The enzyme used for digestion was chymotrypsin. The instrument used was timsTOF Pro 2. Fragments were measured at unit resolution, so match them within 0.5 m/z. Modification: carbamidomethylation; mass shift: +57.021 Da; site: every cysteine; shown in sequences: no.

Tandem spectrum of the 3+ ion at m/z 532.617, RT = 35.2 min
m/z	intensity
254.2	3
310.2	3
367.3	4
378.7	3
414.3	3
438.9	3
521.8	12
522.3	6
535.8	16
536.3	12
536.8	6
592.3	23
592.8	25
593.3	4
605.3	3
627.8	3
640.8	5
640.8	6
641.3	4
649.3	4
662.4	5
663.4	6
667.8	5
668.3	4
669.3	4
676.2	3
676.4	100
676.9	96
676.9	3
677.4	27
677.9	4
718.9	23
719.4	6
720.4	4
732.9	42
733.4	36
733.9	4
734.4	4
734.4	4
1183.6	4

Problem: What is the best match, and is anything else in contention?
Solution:
1) KIGDQEFDHLPALL (99%)

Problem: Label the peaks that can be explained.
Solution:
m/z 414.3: b(4)
m/z 535.8: b(9)++
m/z 649.3: y(11)++
m/z 663.4: y(6)
m/z 676.4: b(12)++
m/z 732.9: b(13)++
m/z 1183.6: b(10)

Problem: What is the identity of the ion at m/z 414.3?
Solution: m/z 414.3, ion b(4), the first 4 residues (KIGD), charge 1+.

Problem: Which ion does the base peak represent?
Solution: The ion at m/z 676.4 is b(12)++, corresponding to the first 12 residues (KIGDQEFDHLPA), charge 2+.

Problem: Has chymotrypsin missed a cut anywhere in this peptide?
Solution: 2 altogether: after F7 and L13.

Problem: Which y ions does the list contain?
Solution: y6 and y11.